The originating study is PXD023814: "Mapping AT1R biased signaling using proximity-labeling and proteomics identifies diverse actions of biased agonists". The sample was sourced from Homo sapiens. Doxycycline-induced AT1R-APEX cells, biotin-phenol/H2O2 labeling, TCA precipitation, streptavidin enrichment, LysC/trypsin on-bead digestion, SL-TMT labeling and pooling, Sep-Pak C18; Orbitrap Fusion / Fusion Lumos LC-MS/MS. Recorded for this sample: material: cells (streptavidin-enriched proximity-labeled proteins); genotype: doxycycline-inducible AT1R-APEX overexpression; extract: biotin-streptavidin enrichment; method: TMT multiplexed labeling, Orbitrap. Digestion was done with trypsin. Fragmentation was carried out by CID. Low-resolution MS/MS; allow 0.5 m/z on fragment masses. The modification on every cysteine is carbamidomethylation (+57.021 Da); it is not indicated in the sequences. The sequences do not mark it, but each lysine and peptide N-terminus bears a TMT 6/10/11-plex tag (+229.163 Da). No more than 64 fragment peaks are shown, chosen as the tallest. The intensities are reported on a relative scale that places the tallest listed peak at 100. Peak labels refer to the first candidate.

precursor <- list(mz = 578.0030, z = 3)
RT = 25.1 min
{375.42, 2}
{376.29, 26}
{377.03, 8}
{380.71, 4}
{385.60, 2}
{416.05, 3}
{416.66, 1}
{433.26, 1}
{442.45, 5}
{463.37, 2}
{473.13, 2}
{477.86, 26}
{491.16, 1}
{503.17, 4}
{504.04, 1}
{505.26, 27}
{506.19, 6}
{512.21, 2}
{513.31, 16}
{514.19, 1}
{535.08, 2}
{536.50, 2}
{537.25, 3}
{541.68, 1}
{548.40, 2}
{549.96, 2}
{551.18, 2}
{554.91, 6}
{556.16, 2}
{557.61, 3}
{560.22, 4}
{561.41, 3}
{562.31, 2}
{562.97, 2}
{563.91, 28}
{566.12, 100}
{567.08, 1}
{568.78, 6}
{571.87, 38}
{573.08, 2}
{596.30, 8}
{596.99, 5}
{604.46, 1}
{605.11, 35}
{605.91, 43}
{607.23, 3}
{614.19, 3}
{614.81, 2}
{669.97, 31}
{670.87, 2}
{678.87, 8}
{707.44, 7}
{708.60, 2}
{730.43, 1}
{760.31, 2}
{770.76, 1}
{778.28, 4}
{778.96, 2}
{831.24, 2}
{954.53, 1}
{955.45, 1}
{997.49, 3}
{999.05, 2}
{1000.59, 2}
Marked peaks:
m/z 376.29: y1
m/z 505.26: y2
m/z 707.44: y4
m/z 778.28: y5
m/z 442.45: b6++
m/z 477.86: b7++
m/z 563.91: b9++
m/z 678.87: b11++
m/z 605.11: b10-H2O++
m/z 669.97: b11-H2O++
m/z 513.31: b3 or b8++
m/z 571.87: prec-H2O+++
m/z 506.19: y2 iso1
m/z 708.60: y4 iso1
Sequence: SVPQELAATTEK [99%]
PTMs: only the fixed ones | Chemical formula: C70[13C]8H132N16[15N]2O25 | Theoretical neutral mass: 1730.9820 Da | Precursor mass error: +3.0 ppm | Bonds covered: 6 of 11 | Protein: LIM and calponin homology domains-containing protein 1 (LIMCH1, Q9UPQ0) | Protein's organism: Homo sapiens | Specificity: one end was not made by the enzyme | Residues whose order the peaks leave open: S1-L6